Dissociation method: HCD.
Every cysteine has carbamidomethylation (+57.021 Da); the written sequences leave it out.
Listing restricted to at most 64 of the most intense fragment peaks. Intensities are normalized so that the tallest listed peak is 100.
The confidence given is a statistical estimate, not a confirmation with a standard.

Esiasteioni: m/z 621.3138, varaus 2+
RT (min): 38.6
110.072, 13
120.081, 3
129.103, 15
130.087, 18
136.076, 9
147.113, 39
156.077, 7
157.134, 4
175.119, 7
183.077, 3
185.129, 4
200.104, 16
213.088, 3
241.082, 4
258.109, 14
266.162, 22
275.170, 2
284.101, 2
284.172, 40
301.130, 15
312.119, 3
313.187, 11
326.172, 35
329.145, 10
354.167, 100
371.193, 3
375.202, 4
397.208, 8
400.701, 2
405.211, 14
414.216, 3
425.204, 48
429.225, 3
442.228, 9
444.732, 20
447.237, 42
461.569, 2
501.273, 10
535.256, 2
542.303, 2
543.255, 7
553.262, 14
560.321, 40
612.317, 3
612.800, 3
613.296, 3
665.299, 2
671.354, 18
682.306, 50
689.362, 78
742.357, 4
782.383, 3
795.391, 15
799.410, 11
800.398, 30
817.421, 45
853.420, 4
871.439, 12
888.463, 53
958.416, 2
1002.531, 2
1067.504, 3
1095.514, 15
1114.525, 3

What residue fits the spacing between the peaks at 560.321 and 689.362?
Delta = 129.041; match: glutamate (E) (residue mass 129.043).

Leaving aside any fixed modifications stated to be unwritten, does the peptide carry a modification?
Yes, it bears cyclisation to pyroglutamate on the N-terminus.

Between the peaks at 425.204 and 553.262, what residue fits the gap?
The spacing of 128.058 matches glutamine (Q), whose residue mass is 128.059.

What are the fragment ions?
354.167 -> b3, 689.362 -> y5, 888.463 -> y7, 682.306 -> b6, 425.204 -> b4, 817.421 -> y6, 447.237 -> y3, 560.321 -> y4, 284.172 -> y2, 147.113 -> y1, 326.172 -> a3, 800.398 -> y6-NH3, 266.162 -> y2-H2O, 444.732 -> y7++, 671.354 -> y5-H2O, 130.087 -> y1-NH3, 200.104 -> int(AQ), 129.103 -> y1-H2O, 301.130 -> int(YH), 1095.514 -> b9, 795.391 -> b7, 258.109 -> int(QE), 553.262 -> b5, 110.072 -> imm H, 871.439 -> y7-NH3, 313.187 -> int(IAQ), 799.410 -> y6-H2O, 329.145 -> int(AQE), 501.273 -> y8++, 442.228 -> int(EIAQ), 136.076 -> imm Y, 397.208 -> a4, 543.255 -> int(ELYH), 185.129 -> int(IA), 157.134 -> int(IA-CO), 241.082 -> b2, 612.800 -> prec-NH3++, 371.193 -> int(QEL), 429.225 -> y3-H2O, 213.088 -> a2, 414.216 -> int(LYH), 535.256 -> b5-H2O, 400.701 -> y6-NH3++

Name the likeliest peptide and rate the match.
(pyro)-QEIAQELYHK
Chance of being right: 99%